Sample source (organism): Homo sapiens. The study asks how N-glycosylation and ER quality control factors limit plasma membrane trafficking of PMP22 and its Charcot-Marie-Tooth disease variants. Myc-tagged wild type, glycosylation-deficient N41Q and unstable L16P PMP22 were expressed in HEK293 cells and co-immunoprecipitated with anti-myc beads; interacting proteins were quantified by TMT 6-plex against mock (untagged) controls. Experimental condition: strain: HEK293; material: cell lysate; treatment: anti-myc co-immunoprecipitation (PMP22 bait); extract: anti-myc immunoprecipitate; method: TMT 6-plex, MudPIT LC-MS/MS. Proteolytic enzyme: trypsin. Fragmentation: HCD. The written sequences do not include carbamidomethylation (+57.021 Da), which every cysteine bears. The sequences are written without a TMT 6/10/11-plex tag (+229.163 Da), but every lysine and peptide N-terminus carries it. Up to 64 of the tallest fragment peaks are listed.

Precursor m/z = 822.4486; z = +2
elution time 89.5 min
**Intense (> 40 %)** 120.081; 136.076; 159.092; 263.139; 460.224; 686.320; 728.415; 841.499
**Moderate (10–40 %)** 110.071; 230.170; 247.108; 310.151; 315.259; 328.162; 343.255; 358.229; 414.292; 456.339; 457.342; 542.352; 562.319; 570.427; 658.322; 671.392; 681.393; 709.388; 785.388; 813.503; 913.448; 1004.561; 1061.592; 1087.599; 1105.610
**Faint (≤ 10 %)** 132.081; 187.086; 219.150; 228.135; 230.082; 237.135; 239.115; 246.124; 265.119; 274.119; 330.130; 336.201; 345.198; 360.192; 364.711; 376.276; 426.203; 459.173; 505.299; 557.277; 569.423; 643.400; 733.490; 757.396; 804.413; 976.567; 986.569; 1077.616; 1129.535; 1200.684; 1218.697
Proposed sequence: LAQEGIYTLYPF
Conf.: confident
Modifications: only the fixed ones
Elemental formula: C77[13C]4H119N14[15N]O21
Share of listed intensity explained: 57%
Cleavages seen: 10 of 11
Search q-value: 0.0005
Protein match: RNA cytosine C(5)-methyltransferase NSUN2 (NSUN2, Q08J23)
Location: 603-614
Species: Homo sapiens
Assignments: 263.139 is y2+; 728.415 is b5+; 841.499 is b6+; 136.076 is imm. Y; 120.081 is imm. F; 1087.599 is b8-H2O+; 230.170 is cleaved tag; 343.255 is b1+; 1105.610 is b8+; 813.503 is a6+; 1004.561 is b7+; 785.388 is y6-H2O+; 671.392 is b4+; 414.292 is b2+; 542.352 is b3+; 247.108 is internal-YT-H2O; 315.259 is a1+; 1200.684 is b9-H2O+; 1218.697 is b9+; 265.119 is internal-YT; 1077.616 is a8+; 643.400 is a4+; 976.567 is a7+; 426.203 is y3+